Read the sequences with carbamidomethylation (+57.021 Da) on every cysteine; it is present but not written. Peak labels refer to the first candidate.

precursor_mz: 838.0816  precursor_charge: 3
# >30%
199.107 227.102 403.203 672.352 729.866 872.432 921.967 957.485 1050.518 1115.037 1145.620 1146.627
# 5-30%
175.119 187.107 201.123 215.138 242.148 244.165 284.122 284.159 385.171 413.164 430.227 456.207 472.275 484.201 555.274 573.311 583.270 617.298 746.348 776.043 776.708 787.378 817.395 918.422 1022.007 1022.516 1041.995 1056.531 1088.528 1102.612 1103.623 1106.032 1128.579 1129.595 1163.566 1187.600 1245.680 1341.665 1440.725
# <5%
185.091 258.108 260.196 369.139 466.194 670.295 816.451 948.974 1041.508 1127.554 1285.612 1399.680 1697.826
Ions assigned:
mz,ion
175.119,y1
403.203,y3
617.298,y5
746.348,y6
918.422,y8
1088.528,y10
1187.600,y11
672.352,y12^2+
729.866,y13^2+
787.378,y14^2+
872.432,y16^2+
921.967,y17^2+
957.485,y18^2+
1022.007,y19^2+
1050.518,y20^2+
1115.037,y21^2+
1163.566,y22^2+
776.043,y22^3+
187.107,b2
284.159,b3
1440.725,y13-H2O
948.974,y18-NH3^2+
1041.508,y20-H2O^2+
1041.995,y20-NH3^2+
1106.032,y21-H2O^2+
185.091,internal-SP
199.107,internal-PE-CO
215.138,internal-LT
227.102,internal-PE
242.148,internal-AVA
258.108,internal-GEA
284.122,internal-PEG
413.164,internal-PEGE
484.201,internal-PEGEA
583.270,internal-PEGEAV
1022.516,y19^2+ isotope
Leading candidate: VSPEGEAVAVDDRVGLTAEVDNNR
Conf.: 0.99
Calculated monoisotopic mass: 2511.2201 Da
Share of listed intensity explained: 76%
Bond coverage: 17 of 23
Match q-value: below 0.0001
Measured neutral mass: 2511.223 Da
Stretches of unproven order: V1-S2, A9-V10, G15-L16, T17-A18, V20-D21

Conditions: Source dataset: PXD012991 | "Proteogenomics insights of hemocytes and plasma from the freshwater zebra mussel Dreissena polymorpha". Sample from Dreissena polymorpha. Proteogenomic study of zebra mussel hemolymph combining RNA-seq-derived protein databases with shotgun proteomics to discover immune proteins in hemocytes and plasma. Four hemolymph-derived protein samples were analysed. The peptides come from proteins digested with trypsin. For these measurements the instrument was Q Exactive.